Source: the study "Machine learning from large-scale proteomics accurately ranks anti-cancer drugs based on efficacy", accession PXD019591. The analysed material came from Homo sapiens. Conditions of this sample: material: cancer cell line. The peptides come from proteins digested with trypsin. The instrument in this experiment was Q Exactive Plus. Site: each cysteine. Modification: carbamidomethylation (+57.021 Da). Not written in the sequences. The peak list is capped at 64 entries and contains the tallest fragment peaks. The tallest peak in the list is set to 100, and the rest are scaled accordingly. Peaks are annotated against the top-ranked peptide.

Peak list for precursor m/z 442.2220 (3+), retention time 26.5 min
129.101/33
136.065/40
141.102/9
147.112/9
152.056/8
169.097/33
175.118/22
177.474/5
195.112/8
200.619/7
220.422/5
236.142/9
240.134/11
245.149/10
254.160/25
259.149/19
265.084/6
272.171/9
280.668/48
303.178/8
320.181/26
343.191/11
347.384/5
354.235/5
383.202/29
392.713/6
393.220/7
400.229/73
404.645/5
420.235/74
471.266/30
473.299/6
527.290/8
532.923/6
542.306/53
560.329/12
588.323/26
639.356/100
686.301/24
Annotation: 175.118 y1, 303.178 y3, 400.229 y4, 200.619 y4++, 471.266 y5, 542.306 y6, 639.356 y7, 320.181 y7++, 254.160 b2, 686.301 b6, 383.202 y4-NH3, 420.235 b4-H3PO4, 259.149 b5-H3PO4++, 588.323 b6-H3PO4, 343.191 b7-H3PO4++, 141.102 int PA-CO, 169.097 int PA, 195.112 int PP, 240.134 int APA
Suggested sequence: RPPS[Phospho]PAPAAPGAR
ID confidence: confident
Molecular formula: C54H90N19O18P; Theoretical neutral mass: 1323.6449 Da; Precursor error: -0.5 ppm; Backbone bonds with an ion: 7 of 12; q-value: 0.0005; Source protein: Threonylcarbamoyl-AMP synthase (YRDC, Q86U90); Protein's organism: Homo sapiens; Observed mass: 1323.644 Da; Stretches of unproven order: R1-P2, P3-A6, G11-A12